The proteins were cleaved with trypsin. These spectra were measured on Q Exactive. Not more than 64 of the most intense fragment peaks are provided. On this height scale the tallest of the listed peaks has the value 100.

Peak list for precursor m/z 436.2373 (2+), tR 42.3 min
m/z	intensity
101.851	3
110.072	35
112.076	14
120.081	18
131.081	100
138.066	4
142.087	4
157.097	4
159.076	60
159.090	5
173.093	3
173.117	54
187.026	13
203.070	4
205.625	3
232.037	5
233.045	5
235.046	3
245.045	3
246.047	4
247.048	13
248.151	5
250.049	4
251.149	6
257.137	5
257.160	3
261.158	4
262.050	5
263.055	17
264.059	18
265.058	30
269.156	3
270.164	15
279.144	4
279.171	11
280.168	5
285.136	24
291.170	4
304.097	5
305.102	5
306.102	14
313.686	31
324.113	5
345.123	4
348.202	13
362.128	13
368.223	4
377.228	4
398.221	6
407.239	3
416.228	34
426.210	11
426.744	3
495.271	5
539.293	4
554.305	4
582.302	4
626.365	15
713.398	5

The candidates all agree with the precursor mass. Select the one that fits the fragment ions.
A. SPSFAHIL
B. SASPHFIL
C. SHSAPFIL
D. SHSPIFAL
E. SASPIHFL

Result: E, SASPIHFL.

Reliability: 0.90
Interpreted peaks: 110.072 imm(H) | 120.081 imm(F) | 131.081 a2 | 159.076 b2 | 251.149 IH internal | 257.137 HF-28 internal | 261.158 y2-18 | 279.171 y2 | 285.136 HF internal | 313.686 y5(2+) | 348.202 PIH internal | 398.221 y3-18 | 416.228 y3 | 495.271 PIHF internal | 626.365 y5 | 713.398 y6